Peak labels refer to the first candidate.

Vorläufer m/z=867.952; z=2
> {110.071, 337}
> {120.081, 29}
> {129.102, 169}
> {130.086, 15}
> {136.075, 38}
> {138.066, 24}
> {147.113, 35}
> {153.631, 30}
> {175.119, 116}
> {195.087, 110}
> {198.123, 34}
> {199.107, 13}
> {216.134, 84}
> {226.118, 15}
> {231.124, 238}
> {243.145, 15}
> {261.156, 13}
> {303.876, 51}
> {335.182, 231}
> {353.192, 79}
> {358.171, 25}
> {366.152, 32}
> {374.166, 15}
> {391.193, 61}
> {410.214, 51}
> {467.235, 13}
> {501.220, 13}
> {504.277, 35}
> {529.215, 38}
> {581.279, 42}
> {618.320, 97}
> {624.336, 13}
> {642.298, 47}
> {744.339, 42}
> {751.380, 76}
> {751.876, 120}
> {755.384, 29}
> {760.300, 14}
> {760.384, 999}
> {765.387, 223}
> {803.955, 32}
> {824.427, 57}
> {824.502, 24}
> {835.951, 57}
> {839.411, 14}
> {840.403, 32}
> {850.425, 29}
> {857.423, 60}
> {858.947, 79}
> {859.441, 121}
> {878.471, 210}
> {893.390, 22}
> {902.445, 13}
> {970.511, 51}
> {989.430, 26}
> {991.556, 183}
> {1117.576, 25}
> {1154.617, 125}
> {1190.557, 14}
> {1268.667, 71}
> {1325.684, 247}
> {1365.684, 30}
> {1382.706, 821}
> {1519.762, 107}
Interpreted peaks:
| m/z | ion |
|---|---|
| 175.119 | y1 |
| 391.193 | y3 |
| 504.277 | y4 |
| 618.320 | y5 |
| 765.387 | y6 |
| 878.471 | y7 |
| 991.556 | y8 |
| 1154.617 | y9 |
| 1268.667 | y10 |
| 1325.684 | y11 |
| 1382.706 | y12 |
| 1519.762 | y13 |
| 760.384 | y13++ |
| 824.427 | y14++ |
| 216.134 | b2 |
| 353.192 | b3 |
| 410.214 | b4 |
| 467.235 | b5 |
| 581.279 | b6 |
| 744.339 | b7 |
| 857.423 | b8 |
| 970.511 | b9 |
| 1117.576 | b10 |
| 374.166 | y3-NH3 |
| 1365.684 | y12-NH3 |
| 751.380 | y13-H2O++ |
| 751.876 | y13-NH3++ |
| 198.123 | b2-H2O |
| 199.107 | b2-NH3 |
| 335.182 | b3-H2O |
| 839.411 | b8-H2O |
| 840.403 | b8-NH3 |
| 858.947 | parent-H2O++ |
| 859.441 | parent-NH3++ |
| 195.087 | HG internal |
| 366.152 | HGGN internal |
| 110.071 | imm. H |
| 120.081 | imm. F |
| 136.075 | imm. Y |
Leading candidate: SKHGGNYLLFNLSER
Certainty: confident
Chemical formula: C77H119N23O23; Calculated mass: 1733.8849 Da; Matched intensity: 84%; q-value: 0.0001; Protein's organism: Homo sapiens; Measured neutral mass: 1733.889 Da; Residues whose order the peaks leave open: S13-E14

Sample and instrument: The sample material stems from Homo sapiens. Recorded for this sample: material: right atrium biopsy; clinical group: mitral valve regurgitation; fraction: 5. The digest was prepared with trypsin. Mass spectrometer Q Exactive, fragmentation HCD.